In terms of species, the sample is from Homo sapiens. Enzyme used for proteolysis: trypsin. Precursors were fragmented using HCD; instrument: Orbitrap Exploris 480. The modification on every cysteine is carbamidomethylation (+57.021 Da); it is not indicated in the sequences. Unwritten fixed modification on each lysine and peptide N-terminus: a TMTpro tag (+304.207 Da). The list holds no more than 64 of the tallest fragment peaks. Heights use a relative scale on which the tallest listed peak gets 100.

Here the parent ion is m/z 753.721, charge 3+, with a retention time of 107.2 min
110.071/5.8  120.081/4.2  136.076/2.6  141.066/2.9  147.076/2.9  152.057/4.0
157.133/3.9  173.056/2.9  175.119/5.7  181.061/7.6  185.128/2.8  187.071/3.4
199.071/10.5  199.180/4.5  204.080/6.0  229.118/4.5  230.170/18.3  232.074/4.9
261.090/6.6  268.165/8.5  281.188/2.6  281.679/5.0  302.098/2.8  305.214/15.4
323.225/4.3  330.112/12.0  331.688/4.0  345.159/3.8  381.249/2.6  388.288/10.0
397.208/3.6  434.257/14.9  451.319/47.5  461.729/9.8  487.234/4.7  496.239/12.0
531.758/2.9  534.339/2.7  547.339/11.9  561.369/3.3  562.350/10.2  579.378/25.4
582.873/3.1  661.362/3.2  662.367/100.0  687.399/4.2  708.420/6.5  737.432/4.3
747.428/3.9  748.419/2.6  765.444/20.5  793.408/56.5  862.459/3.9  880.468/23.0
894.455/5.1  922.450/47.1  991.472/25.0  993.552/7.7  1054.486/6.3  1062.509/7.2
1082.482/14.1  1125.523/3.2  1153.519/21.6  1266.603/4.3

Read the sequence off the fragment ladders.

A precursor at m/z 753.721 with charge 3+ means a neutral mass of 2258.141 Da.

y series from the C-terminal end, starting value H2O + H+ (19.018):
y1 451.319: +432.301 = K(+304.21)
y2 579.378: +128.059 = Q
y3 708.420: +129.042 = E
y4 765.444: +57.024 = G
y5 880.468: +115.024 = D
y6 993.552: +113.084 = L/I
From the last y ion to the whole peptide (MH+): 1265.60 = an unread stretch

The b series goes from the N-terminus, and its starting value is a proton (1.007):
b1 434.257: +433.250 = E with the terminal +304.21
b2 547.339: +113.082 = L/I
b3 662.367: +115.028 = D
b4 793.408: +131.041 = M
b5 922.450: +129.042 = E
b6 1082.482: +160.032 = C(+57.02)
b7 1153.519: +71.037 = A
b8 1266.603: +113.084 = L/I

The sequence assigned to this spectrum is ELDMECALLDGEQK, and its computed mass is 2258.142 Da. These steps cannot tell L from I.

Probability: 99%
Labelled peaks: y_1 at 451.319, y_2 at 579.378, y_3 at 708.420, y_4 at 765.444, y_5 at 880.468, y_6 at 993.552, b_1 at 434.257, b_2 at 547.339, b_3 at 662.367, b_4 at 793.408, b_5 at 922.450, b_6 at 1082.482, b_7 at 1153.519, b_8 at 1266.603, y_2-H2O at 561.369, y_2-NH3 at 562.350, y_2-NH3²⁺ at 281.679, y_4-H2O at 747.428, y_4-NH3 at 748.419, y_5-H2O at 862.459, a_5 at 894.455, a_6 at 1054.486, a_7 at 1125.523, int. AL-CO at 157.133, int. DG at 173.056, int. AL at 185.128, int. GE at 187.071, int. CA-CO at 204.080, int. LD at 229.118, int. CA at 232.074, int. ME at 261.090, int. DGE at 302.098, int. CAL at 345.159, cleaved tag at 305.214